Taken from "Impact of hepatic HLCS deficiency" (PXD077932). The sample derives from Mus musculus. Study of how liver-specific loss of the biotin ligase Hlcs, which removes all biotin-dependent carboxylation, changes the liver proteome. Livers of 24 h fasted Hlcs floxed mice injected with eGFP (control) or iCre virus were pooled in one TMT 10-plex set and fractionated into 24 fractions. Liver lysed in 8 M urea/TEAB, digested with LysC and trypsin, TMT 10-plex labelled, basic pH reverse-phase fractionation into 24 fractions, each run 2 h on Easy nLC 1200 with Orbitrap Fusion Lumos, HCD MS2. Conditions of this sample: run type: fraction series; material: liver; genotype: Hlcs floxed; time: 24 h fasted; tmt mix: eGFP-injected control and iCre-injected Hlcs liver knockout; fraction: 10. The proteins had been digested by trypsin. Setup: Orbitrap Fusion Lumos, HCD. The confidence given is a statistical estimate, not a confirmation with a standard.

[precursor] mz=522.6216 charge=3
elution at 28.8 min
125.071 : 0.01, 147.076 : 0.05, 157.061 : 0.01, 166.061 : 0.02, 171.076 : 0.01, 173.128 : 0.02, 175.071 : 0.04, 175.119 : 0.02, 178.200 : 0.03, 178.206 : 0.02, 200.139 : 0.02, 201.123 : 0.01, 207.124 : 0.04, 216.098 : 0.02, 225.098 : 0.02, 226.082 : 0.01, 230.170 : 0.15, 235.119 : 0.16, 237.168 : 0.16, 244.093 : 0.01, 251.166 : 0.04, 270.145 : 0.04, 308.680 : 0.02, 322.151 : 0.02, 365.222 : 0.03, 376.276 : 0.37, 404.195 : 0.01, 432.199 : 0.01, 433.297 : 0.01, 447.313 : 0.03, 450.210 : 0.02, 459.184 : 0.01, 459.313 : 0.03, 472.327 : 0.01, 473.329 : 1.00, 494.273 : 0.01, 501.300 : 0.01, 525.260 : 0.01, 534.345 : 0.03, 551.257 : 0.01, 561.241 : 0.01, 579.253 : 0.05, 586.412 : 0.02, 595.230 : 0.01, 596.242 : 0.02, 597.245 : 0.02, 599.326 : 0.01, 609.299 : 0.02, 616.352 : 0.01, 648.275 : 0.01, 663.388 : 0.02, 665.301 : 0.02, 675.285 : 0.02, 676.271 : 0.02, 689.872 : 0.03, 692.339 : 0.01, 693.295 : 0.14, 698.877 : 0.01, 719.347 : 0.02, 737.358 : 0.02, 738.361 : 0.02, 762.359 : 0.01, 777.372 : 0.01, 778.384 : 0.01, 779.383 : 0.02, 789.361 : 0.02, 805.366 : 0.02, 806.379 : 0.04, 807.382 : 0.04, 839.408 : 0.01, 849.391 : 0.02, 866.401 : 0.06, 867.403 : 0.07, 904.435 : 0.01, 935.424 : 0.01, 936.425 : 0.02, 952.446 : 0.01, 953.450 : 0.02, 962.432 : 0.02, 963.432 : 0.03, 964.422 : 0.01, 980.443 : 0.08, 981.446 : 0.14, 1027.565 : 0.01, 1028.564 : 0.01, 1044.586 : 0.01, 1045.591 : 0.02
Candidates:
- SSLPHSQENLPK[TMT6plex]: high, 99%
Monoisotopic mass: 1564.8412 Da
Bond coverage: 8 of 11
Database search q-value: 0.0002
From protein: Interferon regulatory factor 3 (Irf3, P70671)
Position in protein: 130-141
Organism: Mus musculus
Precursor neutral mass: 1564.843 Da
Peak annotations: 473.329: y2 | 376.276: y1 | 237.168: y2 2+ | 235.119: int(PH) | 230.170: tag ion | 693.295: int(PHSQEN) | 980.443: b9 | 866.401: b8 | 579.253: int(PHSQE) | 147.076: a2 | 207.124: int(PH-CO) | 270.145: b3-H2O | 175.071: b2 | 322.151: int(PHS) | 450.210: int(PHSQ) | 609.299: b6 | 719.347: b7-H2O | 962.432: b9-H2O | 173.128: int(SL-CO) | 216.098: int(SQ) | 737.358: b7 | 586.412: y3 | 225.098: int(HS) | 1045.591: y7 isotope | 226.082: int(EN-H2O) | 201.123: int(SL) | 459.184: int(SQEN) | 244.093: int(EN) | 952.446: a9 | 1044.586: y7 | 1028.564: y7-NH3 isotope | 157.061: b2-H2O | 1027.565: y7-NH3